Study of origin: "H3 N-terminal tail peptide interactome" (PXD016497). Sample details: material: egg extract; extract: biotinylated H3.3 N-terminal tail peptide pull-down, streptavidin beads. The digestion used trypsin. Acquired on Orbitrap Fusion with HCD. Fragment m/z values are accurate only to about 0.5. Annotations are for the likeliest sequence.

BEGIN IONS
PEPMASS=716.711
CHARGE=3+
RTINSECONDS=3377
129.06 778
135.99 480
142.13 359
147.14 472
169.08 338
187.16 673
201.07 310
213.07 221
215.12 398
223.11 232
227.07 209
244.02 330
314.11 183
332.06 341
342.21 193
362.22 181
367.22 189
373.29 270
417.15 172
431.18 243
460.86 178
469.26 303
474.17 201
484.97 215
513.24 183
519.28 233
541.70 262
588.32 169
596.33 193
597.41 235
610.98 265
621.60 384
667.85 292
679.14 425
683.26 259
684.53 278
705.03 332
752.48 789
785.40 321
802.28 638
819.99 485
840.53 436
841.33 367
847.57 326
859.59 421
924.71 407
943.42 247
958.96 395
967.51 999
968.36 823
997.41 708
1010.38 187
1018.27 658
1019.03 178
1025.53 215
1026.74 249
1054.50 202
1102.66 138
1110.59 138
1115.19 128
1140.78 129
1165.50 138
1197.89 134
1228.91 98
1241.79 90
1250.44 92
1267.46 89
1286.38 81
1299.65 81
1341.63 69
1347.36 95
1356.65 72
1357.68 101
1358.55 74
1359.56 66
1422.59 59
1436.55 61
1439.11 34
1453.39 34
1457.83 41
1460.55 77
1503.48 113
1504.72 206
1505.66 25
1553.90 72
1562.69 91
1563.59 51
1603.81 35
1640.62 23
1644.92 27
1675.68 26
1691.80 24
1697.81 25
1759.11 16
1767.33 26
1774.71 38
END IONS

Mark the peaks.
129.06 (y(1)-H2O); 147.14 (y(1)); 187.16 (a(2)); 215.12 (b(2)); 373.29 (y(3)); 431.18 (b(4)); 484.97 (y(8)^2); 513.24 (y(9)^2); 621.60 (y(11)^2); 679.14 (y(12)^2 or y(18)^3); 752.48 (y(13)^2); 802.28 (y(14)^2); 840.53 (y(7)); 859.59 (y(15)^2); 967.51 (y(17)^2); 1018.27 (y(18)^2); 1025.53 (y(9)); 1140.78 (y(10)); 1241.79 (y(11)); 1356.65 (y(12))

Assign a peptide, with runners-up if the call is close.
LTSEDVFDTDGKPRVDILK
Probability: 99%